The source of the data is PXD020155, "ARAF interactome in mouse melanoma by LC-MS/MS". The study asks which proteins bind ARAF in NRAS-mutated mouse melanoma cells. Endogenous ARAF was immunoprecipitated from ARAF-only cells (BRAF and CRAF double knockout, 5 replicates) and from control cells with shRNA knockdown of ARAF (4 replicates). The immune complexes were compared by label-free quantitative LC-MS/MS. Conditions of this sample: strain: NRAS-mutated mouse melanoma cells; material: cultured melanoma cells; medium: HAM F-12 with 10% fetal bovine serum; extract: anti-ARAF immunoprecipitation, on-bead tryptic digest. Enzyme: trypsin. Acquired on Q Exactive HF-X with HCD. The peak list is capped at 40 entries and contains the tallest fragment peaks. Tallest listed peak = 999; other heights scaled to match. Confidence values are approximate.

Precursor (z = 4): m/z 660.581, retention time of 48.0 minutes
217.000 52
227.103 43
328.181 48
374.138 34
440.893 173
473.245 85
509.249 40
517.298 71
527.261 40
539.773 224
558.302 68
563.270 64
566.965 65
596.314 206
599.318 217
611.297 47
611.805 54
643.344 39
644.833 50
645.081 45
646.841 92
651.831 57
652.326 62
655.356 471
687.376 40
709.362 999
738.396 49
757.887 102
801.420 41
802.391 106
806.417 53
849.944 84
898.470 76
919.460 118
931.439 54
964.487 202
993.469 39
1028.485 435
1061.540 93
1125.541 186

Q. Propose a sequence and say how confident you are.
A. VPDRGGRPNEIEPPPPEM(ox)PPWQK
Assignment confidence: 0.99

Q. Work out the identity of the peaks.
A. [(227.103, "internal-EP"), (328.181, "y5^2+"), (374.138, "internal-PEM(ox)"), (440.893, "b12^3+"), (473.245, "b13^3+"), (509.249, "internal-PPWQ"), (539.773, "b10^2+"), (558.302, "y4"), (563.270, "y9^2+"), (596.314, "b11^2+"), (611.805, "y10^2+"), (651.831, "b12-H2O^2+"), (652.326, "b12-NH3^2+"), (655.356, "y5"), (709.362, "b13^2+"), (738.396, "b7"), (757.887, "b14^2+"), (802.391, "y6"), (806.417, "b15^2+"), (919.460, "b17^2+"), (931.439, "y7"), (964.487, "y8-CH4SO"), (1028.485, "y8"), (1061.540, "y9-CH4SO"), (1125.541, "y9")]

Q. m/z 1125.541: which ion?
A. The m/z 1125.541 peak is y9, meaning the last 9 residues (PPEMPPWQK), charge 1+.

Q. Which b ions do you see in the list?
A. b7, b10, b11, b12, b13, b14, b15 and b17.

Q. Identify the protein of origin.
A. Protein FAM98A (Fam98a, Q3TJZ6), residues 302 to 324; the same sequence is also encoded elsewhere (other genes: 1).